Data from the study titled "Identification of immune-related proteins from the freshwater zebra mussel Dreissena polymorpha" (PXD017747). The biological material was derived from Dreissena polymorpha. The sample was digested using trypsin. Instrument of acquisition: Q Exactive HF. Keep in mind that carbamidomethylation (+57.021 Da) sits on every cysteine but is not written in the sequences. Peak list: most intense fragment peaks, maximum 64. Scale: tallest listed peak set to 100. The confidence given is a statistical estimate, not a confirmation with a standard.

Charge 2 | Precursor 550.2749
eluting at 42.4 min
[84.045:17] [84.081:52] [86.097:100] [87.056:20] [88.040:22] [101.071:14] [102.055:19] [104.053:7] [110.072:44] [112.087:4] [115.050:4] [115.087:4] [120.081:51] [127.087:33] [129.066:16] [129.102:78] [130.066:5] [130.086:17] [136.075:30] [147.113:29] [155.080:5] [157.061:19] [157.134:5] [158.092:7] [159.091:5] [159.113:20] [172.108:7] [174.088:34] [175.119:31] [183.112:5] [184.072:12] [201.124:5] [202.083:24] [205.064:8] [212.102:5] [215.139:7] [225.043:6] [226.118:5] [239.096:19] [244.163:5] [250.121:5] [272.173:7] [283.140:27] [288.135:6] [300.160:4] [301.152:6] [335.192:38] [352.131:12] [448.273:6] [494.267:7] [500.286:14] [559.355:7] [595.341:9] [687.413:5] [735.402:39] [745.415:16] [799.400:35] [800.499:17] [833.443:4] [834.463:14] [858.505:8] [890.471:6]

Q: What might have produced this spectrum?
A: NSVGM(+15.99)FISTK (very high)

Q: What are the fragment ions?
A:
K-NH3 immonium 84.081
L/I immonium 86.097
a1 87.056
M immonium 104.053
F immonium 120.081
y1-H2O 129.102
y1-NH3 130.086
y1 147.113
a2 174.088
b2-H2O 184.072
b2 202.083
b3-H2O 283.140
b3 301.152
y3 335.192
GM(+15.99)F internal 352.131
y4 448.273
y5 595.341
y7-CH4SO 735.402
y7 799.400

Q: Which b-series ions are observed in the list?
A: b2 and b3.